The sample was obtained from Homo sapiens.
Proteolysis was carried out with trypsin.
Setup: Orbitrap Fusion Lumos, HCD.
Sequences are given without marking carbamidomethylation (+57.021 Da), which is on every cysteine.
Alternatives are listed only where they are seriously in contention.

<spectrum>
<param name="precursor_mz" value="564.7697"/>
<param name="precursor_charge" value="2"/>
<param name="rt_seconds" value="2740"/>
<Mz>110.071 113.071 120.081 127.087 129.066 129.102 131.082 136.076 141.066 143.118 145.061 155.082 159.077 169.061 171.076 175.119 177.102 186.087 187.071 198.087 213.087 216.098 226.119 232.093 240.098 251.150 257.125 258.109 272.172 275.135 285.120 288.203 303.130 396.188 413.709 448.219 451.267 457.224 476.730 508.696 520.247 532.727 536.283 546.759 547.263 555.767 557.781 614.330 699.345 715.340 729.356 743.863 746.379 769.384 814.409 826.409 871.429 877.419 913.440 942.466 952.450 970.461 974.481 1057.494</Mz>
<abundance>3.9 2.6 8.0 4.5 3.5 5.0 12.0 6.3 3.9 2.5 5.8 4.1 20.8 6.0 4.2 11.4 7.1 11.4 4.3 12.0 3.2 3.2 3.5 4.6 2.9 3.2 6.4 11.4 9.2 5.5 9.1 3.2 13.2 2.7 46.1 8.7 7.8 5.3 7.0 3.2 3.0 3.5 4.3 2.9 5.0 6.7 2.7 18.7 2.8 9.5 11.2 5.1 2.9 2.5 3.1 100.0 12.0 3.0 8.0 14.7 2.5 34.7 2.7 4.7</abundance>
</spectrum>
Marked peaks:
y1 +R 175.119
y2 +L 288.203
y3 +Y 451.267
y4 +Y 614.330
y5 +D 729.356
y6 +P 826.409
y6^2+ 413.709
y7 +S 913.440
y7^2+ 457.224
y8 +G 970.461
y9 +S 1057.494
b2 +AS 159.077
b3 +G 216.098
b4 +S 303.130
y7-18^2+ 448.219
y8-18 952.450
y8-18^2+ 476.730
y9-18^2+ 520.247
b2-18 141.066
b3-18 198.087
b4-18 285.120
a2 131.082
a4 275.135
p-18^2+ 555.767
int SG 145.061
int PD 213.087
int SGS 232.093
imm(Y) 136.076
Shortlist:
  ASGSPDYYLR [99%]
PTMs: none | Molecular formula: C50H73N13O17 | Precursor error: +0.1 ppm | Explained intensity: 67% | Backbone bonds with an ion: 9 of 9 | Source protein: Interleukin-17 receptor E-like protein (IL17REL, Q6ZVW7) | Measured neutral mass: 1127.525 Da | Residues whose order the peaks leave open: none